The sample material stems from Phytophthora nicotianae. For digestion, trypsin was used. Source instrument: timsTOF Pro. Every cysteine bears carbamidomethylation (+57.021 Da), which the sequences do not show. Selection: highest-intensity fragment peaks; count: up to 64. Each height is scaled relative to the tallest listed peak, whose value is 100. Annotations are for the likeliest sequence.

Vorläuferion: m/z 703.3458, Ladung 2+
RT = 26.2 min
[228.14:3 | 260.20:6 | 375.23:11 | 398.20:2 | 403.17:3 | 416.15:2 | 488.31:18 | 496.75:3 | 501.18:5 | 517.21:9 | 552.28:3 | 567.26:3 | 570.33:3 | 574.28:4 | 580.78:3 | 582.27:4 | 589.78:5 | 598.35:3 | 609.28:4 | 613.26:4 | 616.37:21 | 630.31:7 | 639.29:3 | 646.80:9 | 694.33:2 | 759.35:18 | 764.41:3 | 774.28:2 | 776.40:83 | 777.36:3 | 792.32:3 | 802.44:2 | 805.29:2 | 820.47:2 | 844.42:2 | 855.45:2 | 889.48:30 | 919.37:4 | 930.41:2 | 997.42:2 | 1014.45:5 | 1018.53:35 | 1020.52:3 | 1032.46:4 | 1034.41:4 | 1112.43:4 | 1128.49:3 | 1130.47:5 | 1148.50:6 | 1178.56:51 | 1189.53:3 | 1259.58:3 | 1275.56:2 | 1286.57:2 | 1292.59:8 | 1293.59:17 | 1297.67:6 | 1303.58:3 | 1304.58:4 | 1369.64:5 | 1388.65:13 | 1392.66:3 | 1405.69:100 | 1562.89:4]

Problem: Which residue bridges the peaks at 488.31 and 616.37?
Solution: The spacing comes out at 128.06. That corresponds to glutamine (Q), residue mass 128.06.

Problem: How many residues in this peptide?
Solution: 11 residues.

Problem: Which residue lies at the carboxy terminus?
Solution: K, that is, lysine.

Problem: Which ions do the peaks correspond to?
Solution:
* 260.20 = y2
* 375.23 = y3
* 488.31 = y4
* 616.37 = y5
* 776.40 = y6
* 889.48 = y7
* 1018.53 = y8
* 1178.56 = y9
* 589.78 = y9 2+
* 1292.59 = y10
* 646.80 = y10 2+
* 228.14 = b2
* 517.21 = b4
* 1259.58 = b10
* 598.35 = y5-H2O
* 580.78 = y9-H2O 2+
* 1128.49 = b9-H2O
* 1405.69 = p

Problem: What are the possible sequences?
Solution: LNCEICQLDIK (near certain, 99%)

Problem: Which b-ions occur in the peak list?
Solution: b2, b4 and b10.

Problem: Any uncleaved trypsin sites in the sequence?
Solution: Zero.